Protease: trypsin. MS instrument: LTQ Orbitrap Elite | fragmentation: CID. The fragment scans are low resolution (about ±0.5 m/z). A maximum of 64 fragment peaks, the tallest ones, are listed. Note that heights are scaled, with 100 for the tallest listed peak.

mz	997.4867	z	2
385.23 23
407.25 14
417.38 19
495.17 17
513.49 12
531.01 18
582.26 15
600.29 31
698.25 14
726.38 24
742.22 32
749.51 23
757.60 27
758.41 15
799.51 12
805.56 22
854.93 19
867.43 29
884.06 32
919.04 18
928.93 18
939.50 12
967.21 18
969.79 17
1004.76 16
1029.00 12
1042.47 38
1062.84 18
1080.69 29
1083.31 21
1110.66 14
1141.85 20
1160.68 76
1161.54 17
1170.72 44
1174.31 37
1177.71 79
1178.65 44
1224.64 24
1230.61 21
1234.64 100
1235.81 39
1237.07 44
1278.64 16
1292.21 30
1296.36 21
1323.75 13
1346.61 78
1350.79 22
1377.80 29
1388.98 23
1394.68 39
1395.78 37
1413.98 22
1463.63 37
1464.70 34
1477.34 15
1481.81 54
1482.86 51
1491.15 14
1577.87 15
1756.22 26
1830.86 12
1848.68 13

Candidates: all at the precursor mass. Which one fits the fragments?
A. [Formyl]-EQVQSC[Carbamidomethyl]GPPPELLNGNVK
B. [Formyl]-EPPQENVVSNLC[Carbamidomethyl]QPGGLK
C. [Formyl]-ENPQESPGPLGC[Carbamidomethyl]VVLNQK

[Formyl]-EQVQSC[Carbamidomethyl]GPPPELLNGNVK, option A. A count of matched b and y ions gives 19 for A, 4 for B and 3 for C.

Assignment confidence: 85%
Annotation:
b3	385.23
y4	417.38
b4-H2O	495.17
b4 or y5-H2O	513.49
b5-H2O	582.26
b5	600.29
y13(2+)	698.25
b6-H2O	742.22
y7	757.60
y7+i	758.41
b7-H2O	799.51
y15(2+)	805.56
y16(2+)	854.93
y17(2+)	919.04
y10	1080.69
y11	1177.71
y11+i	1178.65
y12	1234.64
y12+i	1235.81
b12	1350.79
y13-NH3	1377.80
y13	1394.68
y13+i	1395.78
b13	1463.63
b13+i	1464.70
y14	1481.81
y14+i	1482.86
b14	1577.87
b17-NH3	1830.86